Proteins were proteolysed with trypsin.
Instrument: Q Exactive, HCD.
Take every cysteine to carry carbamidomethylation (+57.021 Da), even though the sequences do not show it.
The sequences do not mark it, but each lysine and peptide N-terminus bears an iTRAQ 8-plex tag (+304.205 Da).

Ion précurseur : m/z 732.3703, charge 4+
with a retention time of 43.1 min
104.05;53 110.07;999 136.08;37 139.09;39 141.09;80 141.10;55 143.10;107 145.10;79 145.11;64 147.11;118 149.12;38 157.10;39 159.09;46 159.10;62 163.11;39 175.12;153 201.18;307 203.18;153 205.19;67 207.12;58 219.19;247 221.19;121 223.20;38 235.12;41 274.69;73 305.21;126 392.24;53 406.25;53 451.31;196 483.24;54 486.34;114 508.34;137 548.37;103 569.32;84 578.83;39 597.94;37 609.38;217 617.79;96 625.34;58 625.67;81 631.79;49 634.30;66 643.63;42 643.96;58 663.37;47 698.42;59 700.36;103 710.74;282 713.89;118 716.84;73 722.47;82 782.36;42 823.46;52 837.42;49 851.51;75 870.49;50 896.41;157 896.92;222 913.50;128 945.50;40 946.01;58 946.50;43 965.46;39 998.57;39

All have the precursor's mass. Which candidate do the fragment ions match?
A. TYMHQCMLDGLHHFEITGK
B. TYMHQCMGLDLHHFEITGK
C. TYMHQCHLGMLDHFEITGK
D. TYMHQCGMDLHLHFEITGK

Option: C; peptide: TYMHQCHLGMLDHFEITGK. Series b and y, matched ions: 14 for A, 14 for B, 17 for C and 14 for D.

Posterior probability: 99%
Assigned peaks: imm(H) at 110.07 | b12^2+i at 896.92 | y3 at 609.38 | y1 at 451.31 | b12^2 at 896.41 | y2 at 508.34 | tag ion at 305.21 | b3 at 700.36 | b2 at 569.32 | y4 at 722.47 | y5 at 851.51 | b9^2 at 716.84 | b13^3+i at 643.96 | b5^2 at 483.24 | imm(M) at 104.05 | b1 at 406.25 | b7^2 at 631.79 | b4 at 837.42 | b10^2 at 782.36 | b13^3 at 643.63 | b5 at 965.46 | y6 at 998.57 | b12^3 at 597.94 | imm(Y) at 136.08